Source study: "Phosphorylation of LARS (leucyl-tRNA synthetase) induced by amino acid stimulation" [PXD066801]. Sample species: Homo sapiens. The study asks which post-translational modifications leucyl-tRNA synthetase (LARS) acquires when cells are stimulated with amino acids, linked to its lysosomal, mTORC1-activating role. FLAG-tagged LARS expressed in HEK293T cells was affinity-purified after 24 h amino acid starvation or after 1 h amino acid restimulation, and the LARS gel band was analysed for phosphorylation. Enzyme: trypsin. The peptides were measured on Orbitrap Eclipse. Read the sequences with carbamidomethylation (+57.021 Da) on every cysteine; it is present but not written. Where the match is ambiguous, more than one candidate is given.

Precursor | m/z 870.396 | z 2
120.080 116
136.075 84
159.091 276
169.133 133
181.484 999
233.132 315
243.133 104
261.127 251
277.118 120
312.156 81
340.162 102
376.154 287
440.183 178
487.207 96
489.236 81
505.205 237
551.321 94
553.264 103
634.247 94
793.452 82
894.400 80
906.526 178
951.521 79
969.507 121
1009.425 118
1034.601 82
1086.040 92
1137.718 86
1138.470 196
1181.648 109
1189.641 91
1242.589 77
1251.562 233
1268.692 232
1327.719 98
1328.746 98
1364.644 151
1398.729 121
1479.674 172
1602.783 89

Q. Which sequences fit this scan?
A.
1. M[+15.9949]LDLLEDFLEHEGY [high]

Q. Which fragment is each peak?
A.
- immonium F, 120.08
- immonium Y, 136.08
- a2, 233.13
- b2, 261.13
- b3-CH4SO, 312.16
- b3, 376.15
- b4, 489.24
- y4, 505.21
- y5, 634.25
- y7, 894.40
- y8, 1009.43
- y9, 1138.47
- y10, 1251.56
- y11, 1364.64
- y12, 1479.67

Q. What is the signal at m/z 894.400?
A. The annotation at m/z 894.400 is y7, which stands for the last 7 residues (FLEHEGY), charge 1+.

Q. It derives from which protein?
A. Chromodomain-helicase-DNA-binding protein 4 (CHD4, Q14839), residues 1078 to 1091.